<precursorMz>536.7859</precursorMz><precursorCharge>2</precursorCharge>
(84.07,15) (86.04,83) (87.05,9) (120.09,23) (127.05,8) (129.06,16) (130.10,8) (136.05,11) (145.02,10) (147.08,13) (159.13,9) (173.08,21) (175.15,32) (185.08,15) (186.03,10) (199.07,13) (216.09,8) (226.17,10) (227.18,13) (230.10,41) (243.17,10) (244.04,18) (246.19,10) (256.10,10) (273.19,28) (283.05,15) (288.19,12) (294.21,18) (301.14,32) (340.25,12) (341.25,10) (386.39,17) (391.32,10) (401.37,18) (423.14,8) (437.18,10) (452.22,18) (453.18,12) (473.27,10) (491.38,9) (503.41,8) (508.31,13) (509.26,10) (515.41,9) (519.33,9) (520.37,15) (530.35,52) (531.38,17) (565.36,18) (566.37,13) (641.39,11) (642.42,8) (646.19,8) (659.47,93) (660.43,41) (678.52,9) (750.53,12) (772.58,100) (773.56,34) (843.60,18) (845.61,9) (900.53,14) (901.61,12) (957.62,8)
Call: QTASVVGEKGP
Confidence: about even, 60%
Ion assignments: 173.08 = y2, 772.58 = y8, 843.60 = y9, 230.10 = b2, 900.53 = b9, 957.62 = b10, 283.05 = b3-H2O, 273.19 = a3, 301.14 = y3 or b3, 773.56 = y8 isotope

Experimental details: Sample origin: Toxoplasma gondii. The peptides come from proteins digested with trypsin. Instrument for these spectra: Orbitrap Eclipse. Low-resolution MS/MS; allow 0.5 m/z on fragment masses.